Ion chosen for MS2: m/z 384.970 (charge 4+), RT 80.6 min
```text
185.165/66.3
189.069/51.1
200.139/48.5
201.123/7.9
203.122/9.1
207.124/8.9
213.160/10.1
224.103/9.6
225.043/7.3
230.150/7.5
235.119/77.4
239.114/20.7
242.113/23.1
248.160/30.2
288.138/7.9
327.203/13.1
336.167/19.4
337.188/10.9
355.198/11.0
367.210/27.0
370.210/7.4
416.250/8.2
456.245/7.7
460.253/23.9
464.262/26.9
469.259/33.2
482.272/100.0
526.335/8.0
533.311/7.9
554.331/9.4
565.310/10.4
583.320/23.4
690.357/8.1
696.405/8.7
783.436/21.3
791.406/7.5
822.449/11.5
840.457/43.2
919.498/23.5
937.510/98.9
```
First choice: GMVIAKPGSITPHTK
Match probability: 99%
Modified residues: none; Share of listed intensity explained: 91%; Bonds covered: 10 of 14; From protein: Elongation factor Tu (tuf, Q8KAH0); Protein positions: 289-303; Protein's organism: Chlorobaculum tepidum; Precursor neutral mass: 1535.851 Da; Order taken from the database: G1-M2, I4-A5, P12-H13, T14-K15
Fragment annotation: 185.165 -> int VI-CO | 189.069 -> b2 | 200.139 -> int AK | 201.123 -> int SI | 207.124 -> int PH-CO | 213.160 -> int VI | 224.103 -> int PGS-H2O | 230.150 -> y2-H2O | 235.119 -> int PH | 239.114 -> int HT | 242.113 -> int PGS | 248.160 -> y2 | 288.138 -> b3 | 336.167 -> int TPH | 355.198 -> int PGSI | 367.210 -> y3-H2O | 370.210 -> int KPGS | 456.245 -> int PGSIT | 460.253 -> y9-H2O++ | 464.262 -> y4-H2O | 469.259 -> y9++ | 482.272 -> y4 | 533.311 -> y10++ | 565.310 -> y5-H2O | 583.320 -> y5 | 696.405 -> y6 | 783.436 -> y7 | 822.449 -> y8-H2O | 840.457 -> y8 | 919.498 -> y9-H2O | 937.510 -> y9

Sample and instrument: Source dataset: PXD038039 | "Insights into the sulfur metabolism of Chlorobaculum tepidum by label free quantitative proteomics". Organism(s): Chlorobaculum tepidum TLS. Recorded for this sample: material: whole cell lysate; time: 40 hours post incubation. The digest was prepared with trypsin. How were the ions fragmented? By HCD.